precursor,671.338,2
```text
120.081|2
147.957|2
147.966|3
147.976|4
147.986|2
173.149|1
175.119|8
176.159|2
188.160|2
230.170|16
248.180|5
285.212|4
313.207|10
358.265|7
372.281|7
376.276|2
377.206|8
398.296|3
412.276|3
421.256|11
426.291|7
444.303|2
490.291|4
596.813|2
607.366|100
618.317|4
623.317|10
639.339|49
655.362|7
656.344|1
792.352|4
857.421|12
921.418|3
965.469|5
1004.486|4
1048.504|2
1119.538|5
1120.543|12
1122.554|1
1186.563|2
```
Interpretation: (+229.16)-M(+15.99)VQDSDFVR
Match confidence: very likely, 90%
Could also be: nothing close
Molecular formula: C54[13C]4H93N14[15N]O19S | Monoisotopic mass: 1340.6597 Da | Protein match: peptidylprolyl isomerase (FKBP10, A0A8C0YU11) | Taxon: Canis lupus | Order not shown by the fragments: V2-D4, S5-D6, F7-V8
Interpreted peaks: {"y1": 175.119, "y3": 421.256, "y5": 623.317, "y8": 965.469, "b1": 377.206, "b6": 921.418, "b2-64": 412.276, "b4-64": 655.362, "b6-64": 857.421, "b7-64": 1004.486, "precursor-64^2": 639.339, "Imm-F": 120.081, "cleaved tag": 230.170}

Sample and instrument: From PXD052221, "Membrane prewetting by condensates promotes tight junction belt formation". This one is from Canis lupus familiaris. Experimental condition: strain: MDCK-II. Protease used: trypsin. Acquired on Orbitrap Fusion Lumos.